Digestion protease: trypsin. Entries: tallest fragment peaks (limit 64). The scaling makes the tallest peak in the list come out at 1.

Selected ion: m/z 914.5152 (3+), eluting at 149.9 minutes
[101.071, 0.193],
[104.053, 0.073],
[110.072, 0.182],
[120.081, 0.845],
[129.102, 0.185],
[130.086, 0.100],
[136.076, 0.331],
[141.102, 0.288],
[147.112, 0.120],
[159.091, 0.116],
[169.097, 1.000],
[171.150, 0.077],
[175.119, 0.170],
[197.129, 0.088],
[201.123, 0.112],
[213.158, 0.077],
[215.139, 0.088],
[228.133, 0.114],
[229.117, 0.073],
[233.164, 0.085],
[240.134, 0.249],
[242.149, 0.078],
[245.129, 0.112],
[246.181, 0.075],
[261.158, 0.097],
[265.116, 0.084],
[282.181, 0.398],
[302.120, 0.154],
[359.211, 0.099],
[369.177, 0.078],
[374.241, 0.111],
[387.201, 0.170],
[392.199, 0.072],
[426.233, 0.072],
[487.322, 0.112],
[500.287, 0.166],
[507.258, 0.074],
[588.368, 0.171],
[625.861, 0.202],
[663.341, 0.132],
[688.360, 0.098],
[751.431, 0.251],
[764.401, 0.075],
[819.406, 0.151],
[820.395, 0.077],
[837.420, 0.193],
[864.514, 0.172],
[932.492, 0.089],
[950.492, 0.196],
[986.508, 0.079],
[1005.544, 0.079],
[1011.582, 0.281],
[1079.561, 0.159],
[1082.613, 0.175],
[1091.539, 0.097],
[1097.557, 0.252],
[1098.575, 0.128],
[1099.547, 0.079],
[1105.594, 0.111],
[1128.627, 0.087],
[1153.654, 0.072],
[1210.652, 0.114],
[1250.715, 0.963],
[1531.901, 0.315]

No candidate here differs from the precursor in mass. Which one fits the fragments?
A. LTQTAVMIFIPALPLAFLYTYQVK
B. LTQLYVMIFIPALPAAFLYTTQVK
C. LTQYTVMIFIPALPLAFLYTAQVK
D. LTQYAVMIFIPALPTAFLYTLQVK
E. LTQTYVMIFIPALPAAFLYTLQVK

The answer is E.

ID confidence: 99%
What each peak is: 169.10 (internal PA), 1250.72 (y11), 120.08 (imm F), 282.18 (internal IPA), 136.08 (imm Y), 1531.90 (y14), 141.10 (internal PA-CO), 1011.58 (y8), 1097.56 (b9), 751.43 (y6), 240.13 (internal PAA), 625.86 (y11²⁺), 950.49 (b8), 101.07 (imm Q), 837.42 (b7), 129.10 (y1-H2O), 1082.61 (y9), 864.51 (y7), 588.37 (y5), 387.20 (internal PAAF), 500.29 (internal PAAFL), 1079.56 (b9-H2O), 819.41 (b7-H2O), 147.11 (y1), 1210.65 (b10), 228.13 (internal QV), 245.13 (internal MI), 487.32 (y4), 374.24 (y3), 130.09 (y1-NH3), 688.36 (b6-H2O), 261.16 (internal IF), 932.49 (b8-H2O), 197.13 (b2-H2O), 215.14 (b2), 233.16 (internal IF-CO), 265.12 (internal TY), 242.15 (internal LQ), 820.40 (b7-NH3), 246.18 (y2), 507.26 (internal YVMI), 104.05 (imm M), 1153.65 (y10), 392.20 (internal MIF), 426.23 (b4-H2O)